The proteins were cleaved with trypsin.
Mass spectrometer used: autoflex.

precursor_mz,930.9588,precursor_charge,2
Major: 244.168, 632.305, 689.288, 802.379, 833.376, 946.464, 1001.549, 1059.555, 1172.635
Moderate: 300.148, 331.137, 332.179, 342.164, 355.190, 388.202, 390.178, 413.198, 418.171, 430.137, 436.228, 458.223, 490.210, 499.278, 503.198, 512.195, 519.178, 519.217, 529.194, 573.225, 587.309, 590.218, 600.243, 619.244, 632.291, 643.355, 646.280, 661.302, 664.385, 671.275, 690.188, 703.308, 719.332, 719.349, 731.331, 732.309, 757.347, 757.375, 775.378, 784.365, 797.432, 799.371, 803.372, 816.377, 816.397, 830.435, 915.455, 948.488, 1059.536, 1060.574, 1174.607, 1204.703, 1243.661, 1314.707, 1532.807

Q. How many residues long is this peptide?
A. Residue count: 17.

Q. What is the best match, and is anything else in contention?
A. C(cam)AVSEAAIILNSC(cam)VEPK 99%

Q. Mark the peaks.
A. 244.17 [y2 +PK], 632.31 [y5 +C(cam)VE], 719.33 [y6 +S], 833.38 [y7 +N], 946.46 [y8 +L], 1059.56 [y9 +I], 1172.64 [y10 +I], 1243.66 [y11 +A], 1314.71 [y12 +A], 331.14 [b3 +C(cam)AV], 418.17 [b4 +S], 689.29 [b7 +EAA], 802.38 [b8 +I], 915.46 [b9 +I], 757.38 [y14-NH3²⁺], 600.24 [b6-H2O], 671.28 [b7-H2O], 784.37 [b8-H2O], 390.18 [a4]

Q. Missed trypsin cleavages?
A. Missed cleavages: none.

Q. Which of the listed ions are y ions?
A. y2, y5, y6, y7, y8, y9, y10, y11 and y12.

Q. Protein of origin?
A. Zinc finger RNA-binding protein (ZFR, Q96KR1), residues 844 to 860.